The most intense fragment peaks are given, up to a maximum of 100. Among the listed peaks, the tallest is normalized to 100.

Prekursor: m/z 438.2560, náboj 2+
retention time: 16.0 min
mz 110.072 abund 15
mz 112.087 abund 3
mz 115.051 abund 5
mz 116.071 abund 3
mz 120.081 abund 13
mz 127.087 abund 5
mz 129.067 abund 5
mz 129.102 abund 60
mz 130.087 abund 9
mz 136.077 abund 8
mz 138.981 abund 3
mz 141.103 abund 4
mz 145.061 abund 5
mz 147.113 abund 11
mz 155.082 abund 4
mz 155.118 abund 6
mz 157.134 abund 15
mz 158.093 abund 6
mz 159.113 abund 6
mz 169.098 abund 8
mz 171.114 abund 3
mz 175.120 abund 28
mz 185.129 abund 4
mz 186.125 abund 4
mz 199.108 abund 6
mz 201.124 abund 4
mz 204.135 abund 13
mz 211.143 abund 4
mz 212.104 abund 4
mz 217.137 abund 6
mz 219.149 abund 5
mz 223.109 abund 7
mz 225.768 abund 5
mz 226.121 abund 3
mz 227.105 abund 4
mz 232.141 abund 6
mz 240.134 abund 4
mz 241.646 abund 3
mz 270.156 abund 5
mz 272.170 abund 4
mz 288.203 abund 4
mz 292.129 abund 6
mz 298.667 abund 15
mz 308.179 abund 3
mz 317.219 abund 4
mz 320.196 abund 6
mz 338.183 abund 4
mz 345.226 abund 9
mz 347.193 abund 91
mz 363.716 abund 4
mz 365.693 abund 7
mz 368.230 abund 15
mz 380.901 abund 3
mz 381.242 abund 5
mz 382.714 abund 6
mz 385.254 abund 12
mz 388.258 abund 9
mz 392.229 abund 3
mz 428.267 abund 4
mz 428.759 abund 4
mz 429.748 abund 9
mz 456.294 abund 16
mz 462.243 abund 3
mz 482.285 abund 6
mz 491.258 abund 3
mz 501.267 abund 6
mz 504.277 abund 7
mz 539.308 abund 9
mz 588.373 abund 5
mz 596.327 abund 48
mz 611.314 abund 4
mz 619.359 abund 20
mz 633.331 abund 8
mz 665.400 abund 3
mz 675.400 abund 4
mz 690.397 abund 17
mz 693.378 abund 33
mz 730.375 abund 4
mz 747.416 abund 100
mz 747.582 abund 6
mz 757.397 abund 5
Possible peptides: {"KGAYAPLR": "99%"}
Molecular formula: C40H66N12O10
Theoretical neutral mass: 874.5025 Da
Mass error: -5.7 ppm
Bond coverage: 7 of 7
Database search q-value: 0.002
Stretches of unproven order: none
Labelled peaks:
112.09,Imm-R-NH3
136.08,Imm-Y
158.09,y1-NH3
169.10,b2-NH3
175.12,y1
186.13,b2
240.13,b3-NH3
288.20,y2
292.13,internal-GAY
368.23,y3-NH3
385.25,y3
429.75,prec-NH3^2
456.29,y4
491.26,b5
619.36,y5
690.40,y6
747.42,y7
Likely interfering peptide: LAPGGHLGR (2+), giving b2 185.13, y2 232.14, y3 345.23, y4 482.29, y5 539.31, y6 596.33, y7 693.38

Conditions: The sample under study is from Triticum aestivum. GFP-tagged wheat proteins TaRACK1B, TaSGT1 and TaHSP90 were transiently expressed in wheat protoplasts and immunoprecipitated to identify their co-purifying interacting proteins by LC-MS/MS. Each run holds the pull-down of one bait protein. Sample details: material: protoplasts; genotype: transient expression of TaSGT1-GFP; treatment: bait TaSGT1-GFP; time: 16 h after transfection; extract: immunoprecipitation eluate. The digest was prepared with trypsin. The fragmentation method was HCD.